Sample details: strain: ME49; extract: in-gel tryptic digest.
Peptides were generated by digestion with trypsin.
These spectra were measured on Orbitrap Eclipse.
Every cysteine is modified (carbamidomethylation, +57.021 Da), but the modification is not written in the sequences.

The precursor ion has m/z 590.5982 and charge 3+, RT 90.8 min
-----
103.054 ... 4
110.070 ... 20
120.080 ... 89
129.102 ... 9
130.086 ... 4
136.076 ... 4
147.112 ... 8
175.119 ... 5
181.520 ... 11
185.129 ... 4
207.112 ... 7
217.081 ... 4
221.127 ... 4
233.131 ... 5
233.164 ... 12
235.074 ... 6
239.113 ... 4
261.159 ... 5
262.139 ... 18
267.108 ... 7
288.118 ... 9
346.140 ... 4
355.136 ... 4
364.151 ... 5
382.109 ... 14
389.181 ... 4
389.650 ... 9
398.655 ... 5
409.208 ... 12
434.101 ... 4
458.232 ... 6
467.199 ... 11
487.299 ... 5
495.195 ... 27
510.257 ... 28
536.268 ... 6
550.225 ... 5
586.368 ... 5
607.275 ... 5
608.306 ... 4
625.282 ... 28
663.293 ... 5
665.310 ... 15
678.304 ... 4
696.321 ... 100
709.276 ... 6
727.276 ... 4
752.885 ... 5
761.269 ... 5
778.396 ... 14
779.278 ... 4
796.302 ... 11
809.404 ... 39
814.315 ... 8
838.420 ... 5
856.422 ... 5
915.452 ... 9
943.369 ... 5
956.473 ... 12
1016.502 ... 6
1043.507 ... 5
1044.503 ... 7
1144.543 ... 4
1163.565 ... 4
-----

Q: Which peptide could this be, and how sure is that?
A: SM(+15.99)M(+15.99)IMTSFIADTFDK (99%)

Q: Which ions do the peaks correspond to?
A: immonium F (120.080), y1-H2O (129.102), y1-NH3 (130.086), y1 (147.112), int IA (185.129), int DT (217.081), int FI-CO (233.164), b2 (235.074), int FI (261.159), y2 (262.139), int ADT (288.118), int DTF-H2O (346.140), int DTF (364.151), b3 (382.109), y3 (409.208), a4 (467.199), b4 (495.195), y4 (510.257), y5-H2O (607.275), y5 (625.282), y6-H2O (678.304), y6 (696.321), b6-H2O (709.276), b6 (727.276), b7-H2O (796.302), y7 (809.404), b7 (814.315), b8-H2O (943.369), y8 (956.473), y9 (1043.507), y9 iso1 (1044.503), y10 (1144.543)

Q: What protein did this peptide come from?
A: Histone H2B (TGME49_305160, A0A125YHE2), residues 50 to 64; it is shared, with other genes numbering 1.

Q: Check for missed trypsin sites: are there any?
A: The peptide contains none.